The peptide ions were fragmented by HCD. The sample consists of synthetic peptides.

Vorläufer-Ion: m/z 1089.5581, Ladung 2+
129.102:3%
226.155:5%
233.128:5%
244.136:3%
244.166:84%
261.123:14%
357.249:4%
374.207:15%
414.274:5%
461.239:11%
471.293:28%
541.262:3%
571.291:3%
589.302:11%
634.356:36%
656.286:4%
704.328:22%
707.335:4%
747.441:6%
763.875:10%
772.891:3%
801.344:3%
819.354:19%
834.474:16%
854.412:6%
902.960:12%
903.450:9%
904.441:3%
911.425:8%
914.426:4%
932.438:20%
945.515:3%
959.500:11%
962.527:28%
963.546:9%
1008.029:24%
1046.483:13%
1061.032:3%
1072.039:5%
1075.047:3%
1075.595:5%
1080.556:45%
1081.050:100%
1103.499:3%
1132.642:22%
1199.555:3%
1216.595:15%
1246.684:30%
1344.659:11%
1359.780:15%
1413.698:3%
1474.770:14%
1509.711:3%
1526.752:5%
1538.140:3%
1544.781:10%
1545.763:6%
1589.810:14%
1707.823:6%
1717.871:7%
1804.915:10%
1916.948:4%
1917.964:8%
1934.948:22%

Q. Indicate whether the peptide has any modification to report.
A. No, there is none to report.

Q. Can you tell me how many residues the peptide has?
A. Number of residues: 20.

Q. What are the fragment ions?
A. 129.102 = y1-18; 226.155 = y2-18; 233.128 = a2; 244.166 = y2; 261.123 = b2; 357.249 = y3; 374.207 = b3; 414.274 = y4; 461.239 = b4; 471.293 = y5; 541.262 = internal PLSQD; 571.291 = b5-18; 589.302 = b5; 634.356 = y6; 656.286 = internal PLSQDD; 704.328 = b6; 747.441 = y7; 801.344 = b7-18; 819.354 = b7; 834.474 = y8; 902.960 = y17^2+; 904.441 = a8; 914.426 = b8-18; 932.438 = b8; 945.515 = y9-17; 959.500 = y18^2+; 962.527 = y9; 1008.029 = y19^2+; 1046.483 = b9; 1075.595 = y10; 1080.556 = p-18^2+; 1081.050 = p-17^2+; 1103.499 = b10; 1132.642 = y11; 1199.555 = b11-17; 1216.595 = b11; 1246.684 = y12; 1344.659 = b12; 1359.780 = y13; 1474.770 = y14; 1526.752 = b14-18; 1544.781 = b14; 1589.810 = y15; 1707.823 = b15; 1717.871 = y16; 1804.915 = y17; 1916.948 = b18-18; 1917.964 = y18; 1934.948 = b18

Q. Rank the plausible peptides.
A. YPLSQDDINGIQSIYGGLPK, 0.99